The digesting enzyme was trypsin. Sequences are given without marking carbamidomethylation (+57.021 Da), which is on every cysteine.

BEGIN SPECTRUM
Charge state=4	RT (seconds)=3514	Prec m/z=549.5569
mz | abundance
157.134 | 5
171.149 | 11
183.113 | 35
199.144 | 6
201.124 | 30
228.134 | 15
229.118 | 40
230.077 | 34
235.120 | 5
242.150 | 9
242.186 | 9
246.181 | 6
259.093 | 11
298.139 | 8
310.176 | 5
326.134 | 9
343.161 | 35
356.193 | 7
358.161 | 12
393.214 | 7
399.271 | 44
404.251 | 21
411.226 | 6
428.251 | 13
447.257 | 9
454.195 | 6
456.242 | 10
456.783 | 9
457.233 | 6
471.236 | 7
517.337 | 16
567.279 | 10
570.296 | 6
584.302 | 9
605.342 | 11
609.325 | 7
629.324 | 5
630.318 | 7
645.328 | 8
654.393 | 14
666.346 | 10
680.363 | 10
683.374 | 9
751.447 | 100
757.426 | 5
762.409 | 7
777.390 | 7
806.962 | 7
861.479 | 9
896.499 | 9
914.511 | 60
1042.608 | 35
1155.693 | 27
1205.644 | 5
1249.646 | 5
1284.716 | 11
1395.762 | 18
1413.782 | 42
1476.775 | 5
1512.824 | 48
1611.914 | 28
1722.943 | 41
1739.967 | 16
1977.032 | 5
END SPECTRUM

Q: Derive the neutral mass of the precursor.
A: By the relation M = (m/z − 1.00728) × 4, M is 2194.198 Da.

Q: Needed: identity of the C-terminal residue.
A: K, lysine.

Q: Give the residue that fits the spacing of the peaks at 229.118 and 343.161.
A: A difference of 114.043 is observed; it matches asparagine (N), residue mass 114.043.

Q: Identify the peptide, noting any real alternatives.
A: {"LDNIQVVEELKYPHLSAVK": "99%"}

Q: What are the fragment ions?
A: 246.18 = y2, 404.25 = y4, 517.34 = y5, 654.39 = y6, 751.45 = y7, 914.51 = y8, 1042.61 = y9, 1155.69 = y10, 1284.72 = y11, 1413.78 = y12, 1512.82 = y13, 1611.91 = y14, 1739.97 = y15, 229.12 = b2, 343.16 = b3, 456.24 = b4, 584.30 = b5, 683.37 = b6, 1395.76 = y12-H2O, 1722.94 = y15-NH3, 861.48 = y15-H2O++, 326.13 = b3-NH3, 567.28 = b5-NH3, 666.35 = b6-NH3, 762.41 = b13-H2O++, 201.12 = a2, 428.25 = a4, 171.15 = internal-VV-CO, 199.14 = internal-VV, 228.13 = internal-NI, 230.08 = internal-DN, 235.12 = internal-PH, 242.15 = internal-IQ, 242.19 = internal-LK, 259.09 = internal-EE, 356.19 = internal-NIQ, 358.16 = internal-VEE, 457.23 = internal-VVEE, 605.34 = internal-PHLSAV

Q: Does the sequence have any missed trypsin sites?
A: 1, C-terminal to K11.

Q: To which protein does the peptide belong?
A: LSM complex subunit LSm2 (SMACR_12707, A0A8S9A990), residues 40 to 58.

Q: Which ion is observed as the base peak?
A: It is y7 at m/z 751.447: the last 7 residues (PHLSAVK), charge 1+.

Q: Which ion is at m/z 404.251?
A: mz=404.251; ion=y4; description=the last 4 residues (SAVK), charge 1+